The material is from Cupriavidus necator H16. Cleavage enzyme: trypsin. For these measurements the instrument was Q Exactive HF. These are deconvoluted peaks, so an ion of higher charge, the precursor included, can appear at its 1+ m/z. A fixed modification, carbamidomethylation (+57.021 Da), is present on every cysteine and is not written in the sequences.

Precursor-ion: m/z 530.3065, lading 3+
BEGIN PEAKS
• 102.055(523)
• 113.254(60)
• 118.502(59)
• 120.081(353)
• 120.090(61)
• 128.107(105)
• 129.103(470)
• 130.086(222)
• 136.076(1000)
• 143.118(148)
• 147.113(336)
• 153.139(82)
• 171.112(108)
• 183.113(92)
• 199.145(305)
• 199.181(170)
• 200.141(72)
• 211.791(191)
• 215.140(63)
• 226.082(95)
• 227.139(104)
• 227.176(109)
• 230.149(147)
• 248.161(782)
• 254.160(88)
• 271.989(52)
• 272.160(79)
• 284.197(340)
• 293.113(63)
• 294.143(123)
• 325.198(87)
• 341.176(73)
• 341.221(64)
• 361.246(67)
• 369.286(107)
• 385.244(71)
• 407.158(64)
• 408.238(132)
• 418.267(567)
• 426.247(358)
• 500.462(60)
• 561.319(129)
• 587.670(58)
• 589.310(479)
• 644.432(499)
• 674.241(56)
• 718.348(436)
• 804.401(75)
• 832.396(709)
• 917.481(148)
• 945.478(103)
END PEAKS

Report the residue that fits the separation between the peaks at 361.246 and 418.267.
Between the peaks lies a gap of 57.021, matching glycine (G), for which the residue mass is 57.021.

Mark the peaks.
136.08 = imm Y, 248.16 = y2+, 832.40 = b7+, 418.27 = y4+, 102.06 = imm E, 644.43 = y6+, 589.31 = b5+, 129.10 = y1-H2O+, 718.35 = b6+, 426.25 = b4+, 284.20 = internal-LLG, 147.11 = y1+, 130.09 = y1-NH3+, 199.18 = internal-LL-CO, 143.12 = internal-LG-CO, 917.48 = a8+, 230.15 = y2-H2O+, 408.24 = b4-H2O+, 561.32 = a5+, 227.18 = internal-LL, 171.11 = internal-LG, 945.48 = b8+, 254.16 = b2+, 325.20 = b3+, 272.16 = internal-GIT, 804.40 = a7+, 385.24 = internal-LGIT, 361.25 = y3+, 341.22 = internal-NLL, 407.16 = internal-YEN, 215.14 = internal-IT, 293.11 = internal-YE

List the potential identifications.
RPATYENLLLGITK
How sure: 99%
Also possible: none in contention